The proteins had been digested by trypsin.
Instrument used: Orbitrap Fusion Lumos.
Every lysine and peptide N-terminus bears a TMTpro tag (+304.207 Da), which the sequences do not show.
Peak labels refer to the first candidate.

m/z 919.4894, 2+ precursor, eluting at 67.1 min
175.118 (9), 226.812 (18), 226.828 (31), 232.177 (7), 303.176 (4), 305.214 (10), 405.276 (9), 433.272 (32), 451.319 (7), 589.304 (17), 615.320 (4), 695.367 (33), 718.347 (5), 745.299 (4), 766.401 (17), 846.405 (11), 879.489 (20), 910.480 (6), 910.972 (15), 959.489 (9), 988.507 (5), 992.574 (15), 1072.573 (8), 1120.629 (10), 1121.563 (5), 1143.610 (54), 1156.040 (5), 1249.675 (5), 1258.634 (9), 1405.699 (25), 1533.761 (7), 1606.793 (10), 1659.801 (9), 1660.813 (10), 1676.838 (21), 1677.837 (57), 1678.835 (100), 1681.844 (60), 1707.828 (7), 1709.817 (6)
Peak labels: y(1) +R 175.118, y(2) +Q 303.176, y(5) +QSA 589.304, y(6) +E 718.347, y(7) +Q 846.405, y(8) +L 959.489, y(9) +L 1072.573, y(10) +A 1143.610, y(11) +D 1258.634, y(12) +F 1405.699, b(1) +Q 433.272, b(3) +FD 695.367, b(4) +A 766.401, b(5) +L 879.489, b(6) +L 992.574, b(7) +Q 1120.629, b(8) +E 1249.675, a(1) 405.276, precursor-H2O^2 910.480, precursor-NH3^2 910.972, cleaved tag 305.214
Peptide matches: {"QFDALLQEQSAQR": "99%"}
Elemental formula: C73[13C]7H129N21[15N]2O26
Intensity explained: 46%
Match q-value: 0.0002